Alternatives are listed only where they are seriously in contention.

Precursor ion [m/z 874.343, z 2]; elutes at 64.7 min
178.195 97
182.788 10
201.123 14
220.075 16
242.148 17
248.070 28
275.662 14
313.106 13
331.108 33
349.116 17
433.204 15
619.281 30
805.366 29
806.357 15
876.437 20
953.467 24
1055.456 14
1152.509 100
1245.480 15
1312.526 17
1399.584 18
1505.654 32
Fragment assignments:
- y4, 433.204
- y5, 619.281
- y6, 805.366
- y8, 1055.456
- y9, 1152.509
- y10, 1312.526
- y11, 1399.584
- b2, 248.070
- b3, 349.116
- b3-H2O, 331.108
- a2, 220.075
Peptide: C[Carbamidomethyl]STSC[Carbamidomethyl]PSYWWNGDK
Reliability: firm
Formula: C75H102N20O25S2
Theoretical neutral mass: 1746.6766 Da
Matched intensity: 54%
Bonds covered: 8 of 13
Source protein: Succinate dehydrogenase [ubiquinone] iron-sulfur subunit, mitochondrial (SDHB, P21912)
Location: 192-205
Order taken from the database: C1-S2, S7-Y8, N11-K14

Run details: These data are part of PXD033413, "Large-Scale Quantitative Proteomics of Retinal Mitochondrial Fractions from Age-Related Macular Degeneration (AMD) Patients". Sample: Homo sapiens. Sample details: material: retinal pigment epithelium, organelle-enriched fraction; clinical group: early AMD (Minnesota Grading System stage 2). The peptides come from proteins digested with trypsin. Source instrument: Orbitrap Fusion Lumos.